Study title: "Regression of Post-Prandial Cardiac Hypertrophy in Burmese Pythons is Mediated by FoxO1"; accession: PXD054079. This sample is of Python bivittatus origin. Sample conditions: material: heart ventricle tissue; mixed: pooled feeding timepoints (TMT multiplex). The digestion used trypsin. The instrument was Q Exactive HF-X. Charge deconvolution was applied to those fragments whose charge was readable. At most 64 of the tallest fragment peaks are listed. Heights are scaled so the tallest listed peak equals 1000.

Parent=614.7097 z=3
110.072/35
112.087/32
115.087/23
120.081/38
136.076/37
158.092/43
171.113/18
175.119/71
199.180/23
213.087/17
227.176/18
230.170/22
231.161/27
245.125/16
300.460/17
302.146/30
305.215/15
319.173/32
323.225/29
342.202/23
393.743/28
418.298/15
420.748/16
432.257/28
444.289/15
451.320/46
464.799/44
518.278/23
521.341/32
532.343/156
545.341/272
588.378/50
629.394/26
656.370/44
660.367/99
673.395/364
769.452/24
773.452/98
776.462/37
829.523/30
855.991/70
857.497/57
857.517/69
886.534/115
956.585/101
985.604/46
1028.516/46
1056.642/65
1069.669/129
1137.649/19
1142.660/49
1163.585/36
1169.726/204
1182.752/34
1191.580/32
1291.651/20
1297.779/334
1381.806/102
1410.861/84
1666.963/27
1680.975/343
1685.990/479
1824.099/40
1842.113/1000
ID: [TMTpro]-RPDLAVLLDLIGSR, probability 99%
PTMs: a TMTpro tag on the N-terminus | Calculated monoisotopic mass: 1841.1059 Da | Share of listed intensity explained: 66% | Bonds covered: 11 of 13 | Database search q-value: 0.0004 | Source protein: Glutathione hydrolase (GGT7, A0A9F2WEJ2) | Residues: 288-301 | Neutral mass: 1841.107 Da
Marked peaks: 112.087 -> R-NH3 immonium, 158.092 -> y(1)-NH3, 171.113 -> int. AV, 175.119 -> y(1), 199.180 -> int. LL-CO, 213.087 -> int. PD, 227.176 -> int. LL, 231.161 -> b(1)^2, 245.125 -> y(2)-NH3, 302.146 -> y(3)-NH3, 305.215 -> cleaved tag, 319.173 -> y(3), 342.202 -> int. LLD, 393.743 -> b(4)^2, 420.748 -> b(5)-NH3^2, 432.257 -> y(4), 545.341 -> y(5), 656.370 -> b(3)-NH3, 660.367 -> y(6), 673.395 -> b(3), 769.452 -> b(4)-NH3, 773.452 -> y(7), 829.523 -> a(5), 857.517 -> b(5), 886.534 -> y(8), 956.585 -> b(6), 985.604 -> y(9), 1056.642 -> y(10), 1069.669 -> b(7), 1169.726 -> y(11), 1182.752 -> b(8), 1297.779 -> b(9), 1381.806 -> y(13), 1410.861 -> b(10), 1842.113 -> prec